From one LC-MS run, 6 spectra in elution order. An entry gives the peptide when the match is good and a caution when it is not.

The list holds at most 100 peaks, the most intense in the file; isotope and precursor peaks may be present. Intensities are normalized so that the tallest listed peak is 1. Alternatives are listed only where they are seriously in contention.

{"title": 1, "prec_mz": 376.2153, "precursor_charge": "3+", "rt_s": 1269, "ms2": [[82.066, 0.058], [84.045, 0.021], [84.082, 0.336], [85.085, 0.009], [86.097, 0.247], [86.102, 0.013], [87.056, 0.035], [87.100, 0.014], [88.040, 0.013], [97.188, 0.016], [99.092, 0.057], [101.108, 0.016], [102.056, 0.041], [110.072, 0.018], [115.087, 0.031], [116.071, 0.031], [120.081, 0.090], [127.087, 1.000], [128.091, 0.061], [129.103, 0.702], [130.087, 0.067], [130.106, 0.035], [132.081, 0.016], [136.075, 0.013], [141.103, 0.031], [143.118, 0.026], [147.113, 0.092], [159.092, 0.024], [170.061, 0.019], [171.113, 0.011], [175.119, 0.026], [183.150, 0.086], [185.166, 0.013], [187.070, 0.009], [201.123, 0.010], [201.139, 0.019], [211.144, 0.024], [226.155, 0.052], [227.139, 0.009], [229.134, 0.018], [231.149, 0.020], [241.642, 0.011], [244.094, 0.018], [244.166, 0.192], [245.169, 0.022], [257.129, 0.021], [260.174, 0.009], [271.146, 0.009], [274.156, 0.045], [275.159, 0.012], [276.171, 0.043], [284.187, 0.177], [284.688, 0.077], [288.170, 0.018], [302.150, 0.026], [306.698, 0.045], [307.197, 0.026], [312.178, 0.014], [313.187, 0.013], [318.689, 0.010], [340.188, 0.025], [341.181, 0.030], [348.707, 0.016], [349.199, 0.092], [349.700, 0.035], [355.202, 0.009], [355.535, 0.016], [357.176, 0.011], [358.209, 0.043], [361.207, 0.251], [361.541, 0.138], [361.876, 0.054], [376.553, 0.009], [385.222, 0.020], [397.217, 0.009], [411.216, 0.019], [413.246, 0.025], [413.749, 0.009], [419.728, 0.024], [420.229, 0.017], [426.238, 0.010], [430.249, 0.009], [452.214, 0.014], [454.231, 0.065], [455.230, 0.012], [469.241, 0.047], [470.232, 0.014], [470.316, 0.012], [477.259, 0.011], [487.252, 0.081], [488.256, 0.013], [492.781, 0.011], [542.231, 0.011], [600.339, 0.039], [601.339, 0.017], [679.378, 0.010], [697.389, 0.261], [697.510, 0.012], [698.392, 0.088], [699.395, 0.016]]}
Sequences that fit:
1. (+57.02)-PFKPIENPK - more likely than not, 70%
Assignments: y1 +K (147.113), y2 +P (244.166), y3 +N (358.209), y4 +E (487.252), y5 +I (600.339), y6 +P (697.389), y6 2+ (349.199), y7 2+ +K (413.246), b2 +(+57.02)-PF (302.150), b3 +K (430.249), y1-H2O (129.103), y1-NH3 (130.087), y2-H2O (226.155), y2-NH3 (227.139), y3-NH3 (341.181), y4-H2O (469.241), y6-H2O (679.378), b5-NH3 2+ (312.178), a1 (127.087), a2 (274.156), int(PI-CO) (183.150), int(PI) (211.144), int(EN) (244.094), int(FK) (276.171), int(PIE) (340.188), int(IEN) (357.176), int(PIEN) (454.231), Imm-E-H2O (84.045), Imm-K-NH3 (84.082), Imm-L/I (86.097), Imm-N (87.056), Imm-K (101.108), Imm-E (102.056), Imm-F (120.081), Imm-K-NH3 13C (85.085), Imm-L/I 13C (87.100), a1 13C (128.091), y1-H2O 13C (130.106), y2 13C (245.169), a2 13C (275.159), y6 2+ 13C (349.700), y7 2+ 13C (413.749), int(PIEN) 13C (455.230), y4 13C (488.256), y5 13C (601.339), y6 13C (698.392), y6 13C2 (699.395)

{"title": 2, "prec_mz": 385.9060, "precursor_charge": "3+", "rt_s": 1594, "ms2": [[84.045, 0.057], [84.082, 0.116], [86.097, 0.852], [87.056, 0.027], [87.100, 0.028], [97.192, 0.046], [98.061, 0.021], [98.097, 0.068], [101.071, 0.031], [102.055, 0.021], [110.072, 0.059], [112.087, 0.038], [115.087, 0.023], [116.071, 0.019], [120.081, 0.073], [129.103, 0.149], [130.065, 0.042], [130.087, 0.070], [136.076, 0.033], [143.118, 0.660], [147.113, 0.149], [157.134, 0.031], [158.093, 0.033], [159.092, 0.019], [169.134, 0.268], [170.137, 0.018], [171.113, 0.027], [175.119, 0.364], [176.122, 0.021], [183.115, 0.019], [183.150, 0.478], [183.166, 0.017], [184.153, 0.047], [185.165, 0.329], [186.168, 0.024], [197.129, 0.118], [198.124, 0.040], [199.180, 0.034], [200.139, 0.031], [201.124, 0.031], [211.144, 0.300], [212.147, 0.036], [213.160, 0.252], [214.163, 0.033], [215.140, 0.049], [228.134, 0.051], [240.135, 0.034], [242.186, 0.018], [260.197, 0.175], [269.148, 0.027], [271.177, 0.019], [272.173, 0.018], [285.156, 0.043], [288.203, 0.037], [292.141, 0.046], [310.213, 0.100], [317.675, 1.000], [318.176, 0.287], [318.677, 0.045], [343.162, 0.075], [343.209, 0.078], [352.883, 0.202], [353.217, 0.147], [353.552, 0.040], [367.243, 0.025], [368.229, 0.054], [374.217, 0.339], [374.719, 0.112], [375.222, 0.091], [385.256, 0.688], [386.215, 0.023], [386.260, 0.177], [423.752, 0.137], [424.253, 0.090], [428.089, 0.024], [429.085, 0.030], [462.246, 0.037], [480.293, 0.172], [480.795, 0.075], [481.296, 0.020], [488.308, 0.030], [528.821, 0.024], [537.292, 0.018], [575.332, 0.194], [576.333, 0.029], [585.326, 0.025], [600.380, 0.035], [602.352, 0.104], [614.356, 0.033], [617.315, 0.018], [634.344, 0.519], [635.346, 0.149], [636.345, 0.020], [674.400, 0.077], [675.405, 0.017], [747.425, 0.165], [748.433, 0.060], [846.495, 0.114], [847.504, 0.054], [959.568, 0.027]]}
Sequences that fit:
1. VPLVLPH(+57.02)PAR - highly likely, 90%
Modifications: carbamidomethylation on H7
Backbone bonds with an ion: 8 of 9
Assignments: y1 +R (175.119), y3 +PA (343.209), y4 +H(+57.02) (537.292), y4 2+ (269.148), y5 +P (634.344), y5 2+ (317.675), y6 +L (747.425), y6 2+ (374.217), y7 +V (846.495), y7 2+ (423.752), y8 2+ +L (480.293), y9 2+ +P (528.821), y9 3+ (352.883), b2 +VP (197.129), b3 +L (310.213), y1-NH3 (158.093), y5-NH3 (617.315), a2 (169.134), int(PL-CO) (183.150), int(LV-CO) (185.165), int(PL) (211.144), int(LV) (213.160), int(PH(+57.02)) (292.141), Imm-L/I (86.097), Imm-H (110.072), Imm-R-NH3 (112.087), Imm-L/I 13C (87.100), a2 13C (170.137), y1 13C (176.122), int(PL-CO) 13C (184.153), int(LV-CO) 13C (186.168), int(PL) 13C (212.147), int(LV) 13C (214.163), y5 2+ 13C (318.176), y5 2+ 13C2 (318.677), y9 3+ 13C (353.217), y9 3+ 13C2 (353.552), y6 2+ 13C (374.719), y6 2+ 13C2 (375.222), y7 2+ 13C (424.253), y8 2+ 13C (480.795), y8 2+ 13C2 (481.296), y5 13C (635.346), y5 13C2 (636.345), y6 13C (748.433), y7 13C (847.504)

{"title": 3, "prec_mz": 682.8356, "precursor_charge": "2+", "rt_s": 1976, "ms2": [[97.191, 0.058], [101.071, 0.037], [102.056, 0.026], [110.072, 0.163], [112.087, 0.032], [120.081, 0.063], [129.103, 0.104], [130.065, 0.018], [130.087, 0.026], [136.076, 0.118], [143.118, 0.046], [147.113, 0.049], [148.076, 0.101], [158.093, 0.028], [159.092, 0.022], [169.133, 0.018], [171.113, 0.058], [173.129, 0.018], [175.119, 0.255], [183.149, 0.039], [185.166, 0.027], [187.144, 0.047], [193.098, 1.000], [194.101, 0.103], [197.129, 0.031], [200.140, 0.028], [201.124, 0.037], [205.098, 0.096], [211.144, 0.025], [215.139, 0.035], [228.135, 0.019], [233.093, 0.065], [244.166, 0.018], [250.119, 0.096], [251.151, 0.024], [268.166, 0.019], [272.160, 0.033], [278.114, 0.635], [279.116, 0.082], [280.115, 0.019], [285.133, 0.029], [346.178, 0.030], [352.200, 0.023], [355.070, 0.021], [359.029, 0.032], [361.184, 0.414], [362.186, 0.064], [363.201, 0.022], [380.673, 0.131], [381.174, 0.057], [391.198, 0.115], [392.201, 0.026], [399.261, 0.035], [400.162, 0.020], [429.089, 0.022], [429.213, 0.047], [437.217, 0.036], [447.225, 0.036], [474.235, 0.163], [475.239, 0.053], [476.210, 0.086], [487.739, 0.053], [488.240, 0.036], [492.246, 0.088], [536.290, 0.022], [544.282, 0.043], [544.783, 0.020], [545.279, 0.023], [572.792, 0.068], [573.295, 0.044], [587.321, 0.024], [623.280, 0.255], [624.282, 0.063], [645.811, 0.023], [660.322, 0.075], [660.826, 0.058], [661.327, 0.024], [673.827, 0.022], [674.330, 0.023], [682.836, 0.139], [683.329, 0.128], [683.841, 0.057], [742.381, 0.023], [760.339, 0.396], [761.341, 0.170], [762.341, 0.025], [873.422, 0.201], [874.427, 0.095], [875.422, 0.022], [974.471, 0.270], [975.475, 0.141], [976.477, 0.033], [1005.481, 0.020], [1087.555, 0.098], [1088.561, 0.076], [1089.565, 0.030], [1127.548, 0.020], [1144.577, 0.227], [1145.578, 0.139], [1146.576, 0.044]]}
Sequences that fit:
1. (+57.02)-YGLTLHFDGER - highly likely, 85%
Modifications: carbamidomethylation on the N-terminus
Backbone bonds with an ion: 9 of 10
Assignments: y1 +R (175.119), y3 +GE (361.184), y4 +D (476.210), y5 +F (623.280), y6 +H (760.339), y6 2+ (380.673), y7 +L (873.422), y7 2+ (437.217), y8 +T (974.471), y8 2+ (487.739), y9 +L (1087.555), y9 2+ (544.282), y10 +G (1144.577), y10 2+ (572.792), b2 +(+57.02)-YG (278.114), b3 +L (391.198), b4 +T (492.246), y1-NH3 (158.093), y10-NH3 (1127.548), b4-H2O (474.235), b5-H2O (587.321), a1 (193.098), a2 (250.119), a3 (363.201), parent-H2O 2+ (673.827), parent 2+ (682.836), int(GL-CO) (143.118), int(GL) (171.113), int(LT-CO) (187.144), int(LT-H2O) (197.129), int(LT) (215.139), int(LH) (251.151), int(GLT) (272.160), int(HF) (285.133), int(TLH) (352.200), int(HFD) (400.162), Imm-E (102.056), Imm-H (110.072), Imm-R-NH3 (112.087), Imm-F (120.081), Imm-Y (136.076), a1 13C (194.101), b2 13C (279.116), y3 13C (362.186), y6 2+ 13C (381.174), b3 13C (392.201), b4-H2O 13C (475.239), y8 2+ 13C (488.240), y9 2+ 13C (544.783), y10 2+ 13C (573.295), y5 13C (624.282), parent-H2O 2+ 13C (674.330), y6 13C (761.341), y6 13C2 (762.341), y7 13C (874.427), y8 13C (975.475), y8 13C2 (976.477), y9 13C (1088.561), y9 13C2 (1089.565), y10 13C (1145.578), y10 13C2 (1146.576)

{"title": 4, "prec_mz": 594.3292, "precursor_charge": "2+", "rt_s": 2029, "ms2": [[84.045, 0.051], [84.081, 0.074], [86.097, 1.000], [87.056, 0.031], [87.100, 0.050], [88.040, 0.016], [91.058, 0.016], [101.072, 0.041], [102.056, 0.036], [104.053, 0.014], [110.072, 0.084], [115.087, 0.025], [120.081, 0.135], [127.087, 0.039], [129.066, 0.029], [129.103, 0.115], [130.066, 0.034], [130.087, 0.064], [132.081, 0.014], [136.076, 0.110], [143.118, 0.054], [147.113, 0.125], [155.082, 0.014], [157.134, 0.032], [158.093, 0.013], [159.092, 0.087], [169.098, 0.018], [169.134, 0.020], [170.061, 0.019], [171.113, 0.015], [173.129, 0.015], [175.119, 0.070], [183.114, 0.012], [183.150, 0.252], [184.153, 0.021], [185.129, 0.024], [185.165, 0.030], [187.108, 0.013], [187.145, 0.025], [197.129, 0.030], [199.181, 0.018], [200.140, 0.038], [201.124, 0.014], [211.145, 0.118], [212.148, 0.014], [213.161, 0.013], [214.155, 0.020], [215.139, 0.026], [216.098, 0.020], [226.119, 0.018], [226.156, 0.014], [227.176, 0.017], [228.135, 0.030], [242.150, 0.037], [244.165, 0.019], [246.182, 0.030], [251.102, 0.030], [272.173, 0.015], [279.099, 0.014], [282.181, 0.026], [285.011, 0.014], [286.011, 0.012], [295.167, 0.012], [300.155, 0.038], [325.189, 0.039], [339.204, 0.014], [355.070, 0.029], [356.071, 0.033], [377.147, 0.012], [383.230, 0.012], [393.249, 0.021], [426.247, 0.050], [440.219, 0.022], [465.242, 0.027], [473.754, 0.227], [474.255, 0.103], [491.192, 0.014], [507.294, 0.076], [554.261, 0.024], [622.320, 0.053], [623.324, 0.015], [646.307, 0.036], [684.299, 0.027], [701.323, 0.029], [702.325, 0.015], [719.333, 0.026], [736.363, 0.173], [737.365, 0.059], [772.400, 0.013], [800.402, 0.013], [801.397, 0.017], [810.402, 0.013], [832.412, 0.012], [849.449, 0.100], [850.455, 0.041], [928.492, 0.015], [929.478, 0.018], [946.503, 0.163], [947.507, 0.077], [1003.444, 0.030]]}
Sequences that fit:
1. AGIPLNN(+0.98)NFVK - highly likely, 95%
Modifications: deamidation on N7
Backbone bonds with an ion: 9 of 10
Assignments: y1 +K (147.113), y2 +V (246.182), y3 +F (393.249), y4 +N (507.294), y5 +N(+0.98) (622.320), y6 +N (736.363), y7 +L (849.449), y8 +P (946.503), y8 2+ (473.754), b2 +AG (129.066), b3 +I (242.150), b4 +P (339.204), y1-H2O (129.103), y1-NH3 (130.087), y6-NH3 (719.333), y8-NH3 (929.478), y8-NH3 2+ (465.242), a2 (101.072), a3 (214.155), int(GI-CO) (143.118), int(GI) (171.113), int(IP-CO) (183.150), int(LN-CO) (200.140), int(IP) (211.145), int(LN) (228.135), int(PLN) (325.189), int(N(+0.98)NF) (377.147), int(PLNN(+0.98)) (440.219), int(NN(+0.98)NF) (491.192), int(PLNN(+0.98)N) (554.261), int(PLNN(+0.98)NF) (701.323), Imm-K-NH3 (84.081), Imm-L/I (86.097), Imm-N (87.056), Imm-F (120.081), Imm-L/I 13C (87.100), int(IP-CO) 13C (184.153), int(IP) 13C (212.148), y8 2+ 13C (474.255), y5 13C (623.324), int(PLNN(+0.98)NF) 13C (702.325), y6 13C (737.365), y7 13C (850.455), y8 13C (947.507)

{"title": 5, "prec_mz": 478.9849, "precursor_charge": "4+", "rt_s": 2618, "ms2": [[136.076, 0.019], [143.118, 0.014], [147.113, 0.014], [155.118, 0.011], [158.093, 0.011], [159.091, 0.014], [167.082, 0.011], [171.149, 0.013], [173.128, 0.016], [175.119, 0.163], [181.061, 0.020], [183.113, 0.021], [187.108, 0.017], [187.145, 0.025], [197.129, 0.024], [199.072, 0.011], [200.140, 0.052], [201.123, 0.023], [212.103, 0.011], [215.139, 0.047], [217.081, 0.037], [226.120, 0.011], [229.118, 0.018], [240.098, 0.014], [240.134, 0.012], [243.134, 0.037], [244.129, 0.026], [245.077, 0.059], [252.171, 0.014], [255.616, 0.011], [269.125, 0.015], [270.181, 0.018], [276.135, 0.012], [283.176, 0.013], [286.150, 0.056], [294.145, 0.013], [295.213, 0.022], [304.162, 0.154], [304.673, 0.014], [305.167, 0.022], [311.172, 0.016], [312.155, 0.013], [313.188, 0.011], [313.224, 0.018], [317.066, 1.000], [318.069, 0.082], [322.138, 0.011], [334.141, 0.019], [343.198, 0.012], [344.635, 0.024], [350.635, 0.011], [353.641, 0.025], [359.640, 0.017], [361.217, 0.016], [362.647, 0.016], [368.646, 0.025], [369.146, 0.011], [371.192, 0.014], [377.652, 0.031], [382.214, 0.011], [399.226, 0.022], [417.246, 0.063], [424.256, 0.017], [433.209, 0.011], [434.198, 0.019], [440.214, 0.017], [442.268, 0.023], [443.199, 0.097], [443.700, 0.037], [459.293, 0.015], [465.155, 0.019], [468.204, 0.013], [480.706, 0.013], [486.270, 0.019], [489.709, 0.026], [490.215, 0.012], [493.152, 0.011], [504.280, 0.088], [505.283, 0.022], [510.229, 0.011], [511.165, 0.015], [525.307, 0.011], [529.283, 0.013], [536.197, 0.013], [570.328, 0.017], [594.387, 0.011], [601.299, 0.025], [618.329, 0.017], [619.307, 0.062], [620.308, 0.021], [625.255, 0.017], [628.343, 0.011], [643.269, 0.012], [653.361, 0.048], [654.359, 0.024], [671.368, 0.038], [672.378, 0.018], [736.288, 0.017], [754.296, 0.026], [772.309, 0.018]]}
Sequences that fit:
1. AKLEQTLDELEDSLER + an aluminium ion in place of three protons (+23.958 Da) (site open) - highly likely, 90%
Assignments: y1 +R (175.119), y2 +E (304.162), y3 +L (417.246), y4 +S (504.280), y5 +D(+23.96) (643.269), y5 2+ (322.138), y6 +E (772.309), y7 2+ +L (443.199), b2 +AK (200.140), b3 +L (313.224), b4 +E (442.268), b5 +Q (570.328), b6 +T (671.368), y1-NH3 (158.093), y2-H2O (286.150), y4-H2O (486.270), y4-NH3 2+ (244.129), y5-H2O (625.255), y6-H2O (754.296), y6-H2O 2+ (377.652), y7-H2O 2+ (434.198), b2-NH3 (183.113), b3-H2O (295.213), b4-H2O (424.256), b6-H2O (653.361), int(QTL) (343.198), int(LEQ) (371.192), int(ELED(+23.96)) (511.165), y2 13C (305.167), y7 2+ 13C (443.700), y4 13C (505.283)

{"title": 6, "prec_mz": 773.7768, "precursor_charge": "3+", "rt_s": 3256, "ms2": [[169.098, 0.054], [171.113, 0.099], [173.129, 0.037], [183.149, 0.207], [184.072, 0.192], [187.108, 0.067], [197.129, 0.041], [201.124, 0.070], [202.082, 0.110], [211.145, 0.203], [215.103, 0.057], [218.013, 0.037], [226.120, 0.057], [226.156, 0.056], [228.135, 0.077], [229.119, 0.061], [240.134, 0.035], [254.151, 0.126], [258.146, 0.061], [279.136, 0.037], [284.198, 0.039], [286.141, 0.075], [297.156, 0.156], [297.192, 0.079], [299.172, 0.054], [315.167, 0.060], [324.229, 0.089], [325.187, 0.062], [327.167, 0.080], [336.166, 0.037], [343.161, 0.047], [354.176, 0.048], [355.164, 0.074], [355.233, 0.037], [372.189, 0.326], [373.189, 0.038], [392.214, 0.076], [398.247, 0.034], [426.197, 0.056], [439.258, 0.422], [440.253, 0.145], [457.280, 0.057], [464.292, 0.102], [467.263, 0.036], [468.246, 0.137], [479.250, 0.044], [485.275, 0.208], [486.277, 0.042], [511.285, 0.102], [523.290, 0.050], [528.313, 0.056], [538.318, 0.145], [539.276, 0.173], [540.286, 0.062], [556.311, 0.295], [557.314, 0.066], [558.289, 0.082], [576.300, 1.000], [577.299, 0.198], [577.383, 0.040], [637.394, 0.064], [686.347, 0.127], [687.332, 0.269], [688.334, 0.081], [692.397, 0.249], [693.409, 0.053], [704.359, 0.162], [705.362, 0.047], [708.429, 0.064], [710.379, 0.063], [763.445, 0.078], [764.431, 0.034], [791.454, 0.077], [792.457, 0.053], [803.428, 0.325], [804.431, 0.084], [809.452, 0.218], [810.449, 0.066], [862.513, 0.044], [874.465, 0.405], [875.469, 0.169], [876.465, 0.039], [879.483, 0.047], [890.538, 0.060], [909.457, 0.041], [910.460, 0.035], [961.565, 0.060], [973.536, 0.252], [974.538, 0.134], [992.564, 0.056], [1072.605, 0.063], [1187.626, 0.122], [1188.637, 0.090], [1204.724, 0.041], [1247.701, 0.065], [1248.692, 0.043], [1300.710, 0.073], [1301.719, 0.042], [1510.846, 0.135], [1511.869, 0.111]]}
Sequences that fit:
1. (+57.02)-GSLGLAPGVPIIDVVAVQPSGTSK - more likely than not, 70%
Assignments: y4 (392.214), y5 +S (479.250), y6 +P (576.300), y7 +Q (704.359), y8 +V (803.428), y9 +A (874.465), y10 +V (973.536), y11 +V (1072.605), y12 +D (1187.626), y13 +I (1300.710), y15 +PI (1510.846), b2 +(+57.02)-GS (202.082), b3 +L (315.167), b4 +G (372.189), b5 +L (485.275), b6 +A (556.311), b8 +PG (710.379), b9 +V (809.452), b13 (1247.701), y6-H2O (558.289), y7-H2O (686.347), y7-NH3 (687.332), b2-H2O (184.072), b3-H2O (297.156), b4-H2O (354.176), b5-H2O (467.263), a5 (457.280), a6 (528.313), int(AP) (169.098), int(LG) (171.113), int(SL-CO) (173.129), int(PI-CO) (183.149), int(DV-CO) (187.108), int(VP) (197.129), int(SL) (201.124), int(PI) (211.145), int(DV) (215.103), int(QP) (226.120), int(VQ) (228.135), int(ID) (229.119), int(SLG-H2O) (240.134), int(PGV) (254.151), int(SLG) (258.146), int(LGL) (284.198), int(AVQ) (299.172), int(PII) (324.229), int(VQP) (325.187), int(PSGT) (343.161), int(LGLA) (355.233), int(PIID) (439.258), int(PIIDVV) (637.394), b4 13C (373.189), b5 13C (486.277), b6 13C (557.314), y6 13C (577.299), y7-NH3 13C (688.334), y7 13C (705.362), y8 13C (804.431), b9 13C (810.449), y9 13C (875.469), y10 13C (974.538), y12 13C (1188.637), y13 13C (1301.719)

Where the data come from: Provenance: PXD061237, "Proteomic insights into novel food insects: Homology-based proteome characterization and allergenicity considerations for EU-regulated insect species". Sample details: material: dried whole insect powder. For digestion, trypsin was used. Acquired on Q Exactive HF.